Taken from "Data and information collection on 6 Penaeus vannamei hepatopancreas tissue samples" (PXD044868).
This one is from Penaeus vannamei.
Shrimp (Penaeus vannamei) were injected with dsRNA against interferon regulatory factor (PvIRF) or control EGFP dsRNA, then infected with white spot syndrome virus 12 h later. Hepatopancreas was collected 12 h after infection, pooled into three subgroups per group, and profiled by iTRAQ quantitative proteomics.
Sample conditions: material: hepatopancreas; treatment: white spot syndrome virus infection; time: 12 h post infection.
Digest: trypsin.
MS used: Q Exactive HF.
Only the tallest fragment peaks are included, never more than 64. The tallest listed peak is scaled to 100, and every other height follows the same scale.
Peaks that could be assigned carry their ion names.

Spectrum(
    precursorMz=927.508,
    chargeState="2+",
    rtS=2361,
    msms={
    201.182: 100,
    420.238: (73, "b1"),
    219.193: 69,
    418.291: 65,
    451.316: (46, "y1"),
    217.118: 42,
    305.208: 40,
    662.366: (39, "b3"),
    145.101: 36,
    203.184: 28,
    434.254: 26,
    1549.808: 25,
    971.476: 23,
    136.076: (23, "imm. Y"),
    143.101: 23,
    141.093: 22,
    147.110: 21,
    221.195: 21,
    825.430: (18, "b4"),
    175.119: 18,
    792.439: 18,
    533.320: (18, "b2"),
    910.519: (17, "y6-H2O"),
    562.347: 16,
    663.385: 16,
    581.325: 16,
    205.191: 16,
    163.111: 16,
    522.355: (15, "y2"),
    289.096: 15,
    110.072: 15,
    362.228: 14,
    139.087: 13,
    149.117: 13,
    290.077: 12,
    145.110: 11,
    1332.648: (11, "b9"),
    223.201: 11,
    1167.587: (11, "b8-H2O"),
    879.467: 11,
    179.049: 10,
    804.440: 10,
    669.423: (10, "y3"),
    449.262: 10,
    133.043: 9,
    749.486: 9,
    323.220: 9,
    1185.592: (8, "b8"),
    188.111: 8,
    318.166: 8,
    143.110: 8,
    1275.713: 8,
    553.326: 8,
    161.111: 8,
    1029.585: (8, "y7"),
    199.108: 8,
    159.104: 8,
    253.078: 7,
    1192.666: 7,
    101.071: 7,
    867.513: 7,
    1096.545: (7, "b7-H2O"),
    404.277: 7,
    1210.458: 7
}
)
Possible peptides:
1. [+304.2054]-DLEYTTSAFAK[+304.2054] - 99%
Calculated monoisotopic mass: 1853.0032 Da | Intensity explained: 25% | Bond coverage: 7 of 10